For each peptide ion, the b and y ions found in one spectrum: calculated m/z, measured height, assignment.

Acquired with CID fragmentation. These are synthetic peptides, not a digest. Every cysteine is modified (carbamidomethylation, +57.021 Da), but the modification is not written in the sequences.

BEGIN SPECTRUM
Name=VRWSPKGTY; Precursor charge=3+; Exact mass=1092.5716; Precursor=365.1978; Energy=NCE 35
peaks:
182.081(19) "y1"
221.632(1) "b3^2+"
256.177(4) "b2"
265.148(20) "b4^2+"
283.129(11) "y2"
283.153(11) "y5^2+"
313.674(1) "b5^2+"
326.669(1) "y6^2+"
340.150(1) "y3"
377.722(2) "b6^2+"
406.232(1) "b7^2+"
419.708(2) "y7^2+"
442.256(1) "b3"
456.756(100) "b8^2+"
468.245(2) "y4"
497.759(2) "y8^2+"
529.288(9) "b4"
565.298(22) "y5"
626.341(1) "b5"
652.330(1) "y6"
754.436(1) "b6"
END SPECTRUM

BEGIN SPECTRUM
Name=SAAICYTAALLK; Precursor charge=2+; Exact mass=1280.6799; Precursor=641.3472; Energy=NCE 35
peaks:
230.114(16) "b3"
260.197(5) "y2"
343.198(16) "b4"
373.281(7) "y3"
390.237(3) "y7^2+"
444.318(10) "y4"
470.252(7) "y8^2+"
503.228(10) "b5"
515.355(9) "y5"
526.794(24) "y9^2+"
562.313(36) "y10^2+"
597.831(2) "y11^2+"
616.403(15) "y6"
666.292(5) "b6"
767.339(3) "b7"
779.466(32) "y7"
838.376(5) "b8"
909.413(4) "b9"
939.497(100) "y8"
1022.498(8) "b10"
1052.581(20) "y9"
1123.618(9) "y10"
1135.582(7) "b11"
END SPECTRUM

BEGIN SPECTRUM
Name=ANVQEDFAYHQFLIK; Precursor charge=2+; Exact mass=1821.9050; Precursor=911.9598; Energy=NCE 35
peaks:
260.197(5) "y2"
285.156(9) "b3"
373.281(21) "y3"
413.214(6) "b4"
510.287(2) "y8^2+"
520.349(25) "y4"
542.257(12) "b5"
583.821(5) "y9^2+"
588.259(1) "b10^2+"
641.335(9) "y10^2+"
648.408(42) "y5"
652.289(5) "b11^2+"
657.284(17) "b6"
705.856(11) "y11^2+"
725.823(14) "b12^2+"
769.886(38) "y12^2+"
782.365(30) "b13^2+"
785.467(99) "y6"
804.352(15) "b7"
819.420(100) "y13^2+"
838.907(16) "b14^2+"
875.389(25) "b8"
876.441(31) "y14^2+"
948.530(90) "y7"
1019.567(93) "y8"
1038.453(19) "b9"
1166.636(84) "y9"
1175.512(41) "b10"
1281.663(76) "y10"
1303.570(31) "b11"
1410.705(60) "y11"
1450.639(29) "b12"
1538.764(14) "y12"
1563.723(36) "b13"
1637.832(2) "y13"
1676.807(35) "b14"
END SPECTRUM

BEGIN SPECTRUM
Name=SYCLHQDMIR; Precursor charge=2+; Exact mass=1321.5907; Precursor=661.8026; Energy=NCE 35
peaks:
251.103(5) "b2"
288.203(4) "y2"
331.142(1) "b5^2+"
395.171(1) "b6^2+"
400.198(14) "y6^2+"
411.133(26) "b3"
419.243(40) "y3"
456.740(8) "y7^2+"
518.205(1) "b8^2+"
524.217(5) "b4"
534.270(26) "y4"
536.755(88) "y8^2+"
618.287(10) "y9^2+"
661.276(1) "b5"
789.335(16) "b6"
799.388(100) "y6"
904.362(27) "b7"
912.472(46) "y7"
1035.402(7) "b8"
1072.503(22) "y8"
1148.486(15) "b9"
1235.566(1) "y9"
END SPECTRUM

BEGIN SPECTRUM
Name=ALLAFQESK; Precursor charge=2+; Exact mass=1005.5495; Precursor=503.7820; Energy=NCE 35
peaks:
147.113(2) "y1"
185.128(38) "b2"
234.145(7) "y2"
246.127(2) "y4^2+"
298.213(28) "b3"
319.661(1) "y5^2+"
355.179(2) "y6^2+"
363.187(6) "y3"
369.250(32) "b4"
411.721(63) "y7^2+"
468.263(7) "y8^2+"
491.246(14) "y4"
516.318(6) "b5"
638.314(65) "y5"
644.377(5) "b6"
709.352(75) "y6"
773.419(7) "b7"
822.436(100) "y7"
860.451(9) "b8"
935.520(1) "y8"
END SPECTRUM

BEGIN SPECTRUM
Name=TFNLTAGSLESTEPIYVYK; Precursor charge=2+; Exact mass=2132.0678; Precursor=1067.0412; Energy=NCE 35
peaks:
310.176(6) "y2"
363.166(3) "b3"
409.245(15) "y3"
476.250(5) "b4"
550.287(2) "y9^2+"
572.308(26) "y4"
577.298(8) "b5"
614.808(4) "y10^2+"
648.335(8) "b6"
671.350(5) "y11^2+"
685.392(7) "y5"
705.357(7) "b7"
743.377(6) "y13^2+"
778.896(4) "y14^2+"
782.445(100) "y6"
792.389(13) "b8"
829.420(3) "y15^2+"
905.473(19) "b9"
911.487(50) "y7"
942.983(8) "y17^2+"
1012.535(61) "y8"
1016.517(27) "y18^2+"
1034.515(75) "b10"
1099.567(86) "y9"
1121.547(13) "b11"
1222.595(13) "b12"
1228.610(92) "y10"
1341.694(43) "y11"
1351.638(27) "b13"
1428.726(22) "y12"
1485.747(72) "y13"
1556.784(36) "y14"
1561.774(13) "b15"
1657.832(24) "y15"
1724.838(21) "b16"
1770.916(3) "y16"
1823.906(25) "b17"
1884.959(1) "y17"
1986.969(11) "b18"
END SPECTRUM

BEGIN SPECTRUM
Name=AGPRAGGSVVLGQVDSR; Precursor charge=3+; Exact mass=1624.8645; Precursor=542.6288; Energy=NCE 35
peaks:
175.119(1) "y1"
189.093(1) "y3^2+"
226.119(1) "b3"
227.132(1) "b5^2+"
255.643(1) "b6^2+"
262.151(10) "y2"
284.154(1) "b7^2+"
302.656(2) "y5^2+"
327.670(1) "b8^2+"
331.167(3) "y6^2+"
377.178(30) "y3"
377.204(30) "b9^2+"
382.220(1) "b4"
387.709(22) "y7^2+"
426.738(71) "b10^2+"
437.243(11) "y8^2+"
453.257(1) "b5"
476.246(16) "y4"
483.280(89) "b11^2+"
510.278(1) "b6"
511.791(22) "b12^2+"
530.293(1) "y10^2+"
567.300(3) "b7"
575.820(17) "b13^2+"
587.315(1) "y12^2+"
604.305(18) "y5"
625.354(26) "b14^2+"
654.332(2) "b8"
661.326(100) "y6"
682.868(20) "b15^2+"
700.884(1) "y14^2+"
726.384(5) "b16^2+"
749.410(1) "y15^2+"
753.400(16) "b9"
774.410(22) "y7"
852.469(26) "b10"
873.479(4) "y8"
965.553(2) "b11"
972.547(1) "y9"
1022.574(1) "b12"
1249.701(1) "b14"
END SPECTRUM

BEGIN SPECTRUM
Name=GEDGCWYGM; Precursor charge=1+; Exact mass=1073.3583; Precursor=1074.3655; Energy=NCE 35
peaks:
359.120(3) "b4"
370.143(1) "y3"
519.150(10) "b5"
556.222(12) "y4"
705.230(33) "b6"
716.253(6) "y5"
773.275(6) "y6"
868.293(100) "b7"
888.302(10) "y7"
925.315(37) "b8"
1017.344(2) "y8"
END SPECTRUM

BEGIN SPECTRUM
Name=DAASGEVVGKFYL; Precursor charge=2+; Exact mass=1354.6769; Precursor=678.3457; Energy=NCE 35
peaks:
258.108(2) "b3"
295.165(27) "y2"
345.140(4) "b4"
402.162(1) "b5"
413.247(1) "y7^2+"
442.234(17) "y3"
457.733(7) "b10^2+"
506.279(1) "y9^2+"
531.205(26) "b6"
531.267(26) "b11^2+"
570.329(16) "y4"
585.314(8) "y11^2+"
612.798(84) "b12^2+"
627.350(54) "y5"
630.273(22) "b7"
726.419(27) "y6"
729.341(42) "b8"
786.363(11) "b9"
825.487(13) "y7"
914.458(46) "b10"
954.529(3) "y8"
1011.551(7) "y9"
1061.526(100) "b11"
1098.583(6) "y10"
1169.620(1) "y11"
1224.589(16) "b12"
1240.657(1) "y12"
END SPECTRUM

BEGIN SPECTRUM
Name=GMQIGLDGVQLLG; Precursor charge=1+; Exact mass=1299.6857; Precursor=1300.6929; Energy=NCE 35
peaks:
430.212(1) "b4"
430.266(1) "y4"
529.334(1) "y5"
586.356(1) "y6"
600.317(1) "b6"
701.383(1) "y7"
715.344(4) "b7"
772.366(2) "b8"
814.467(1) "y8"
871.434(18) "b9"
871.488(18) "y9"
984.572(7) "y10"
999.493(15) "b10"
1112.577(53) "b11"
1112.631(53) "y11"
1225.661(100) "b12"
1243.672(1) "y12"
END SPECTRUM

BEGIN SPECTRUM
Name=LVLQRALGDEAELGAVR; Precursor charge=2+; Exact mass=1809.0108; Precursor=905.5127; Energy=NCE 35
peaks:
274.187(1) "y2"
326.244(1) "b3"
345.224(1) "y3"
402.246(3) "y4"
426.277(1) "b8^2+"
454.302(1) "b4"
480.243(1) "y9^2+"
508.754(1) "y10^2+"
515.330(28) "y5"
548.311(1) "b10^2+"
565.296(2) "y11^2+"
583.830(1) "b11^2+"
610.404(9) "b5"
644.373(3) "y6"
648.351(2) "b12^2+"
678.865(3) "y13^2+"
681.441(4) "b6"
704.893(1) "b13^2+"
715.410(24) "y7"
742.894(2) "y14^2+"
768.923(1) "b15^2+"
794.525(7) "b7"
799.436(5) "y15^2+"
818.457(1) "b16^2+"
844.452(92) "y8"
848.971(3) "y16^2+"
851.546(6) "b8"
959.479(7) "y9"
966.573(100) "b9"
1016.501(23) "y10"
1095.616(16) "b10"
1129.585(14) "y11"
1166.653(5) "b11"
1200.622(26) "y12"
1295.695(28) "b12"
1356.723(1) "y13"
1408.779(6) "b13"
1465.801(3) "b14"
1484.782(1) "y14"
1536.838(5) "b15"
1635.906(11) "b16"
END SPECTRUM

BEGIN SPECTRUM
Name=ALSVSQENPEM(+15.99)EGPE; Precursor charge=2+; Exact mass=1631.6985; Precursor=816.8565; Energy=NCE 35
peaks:
245.113(11) "y2"
272.160(17) "b3"
302.135(8) "y3"
371.229(10) "b4"
431.177(10) "y4"
458.261(5) "b5"
578.213(13) "y5"
586.320(10) "b6"
707.255(12) "y6"
715.362(49) "b7"
804.308(100) "y7"
829.405(40) "b8"
918.351(49) "y8"
926.458(7) "b9"
1047.394(18) "y9"
1055.500(14) "b10"
1175.452(13) "y10"
1202.536(9) "b11"
1262.484(31) "y11"
1331.578(16) "b12"
1361.553(18) "y12"
1388.600(35) "b13"
1448.585(1) "y13"
1485.653(2) "b14"
END SPECTRUM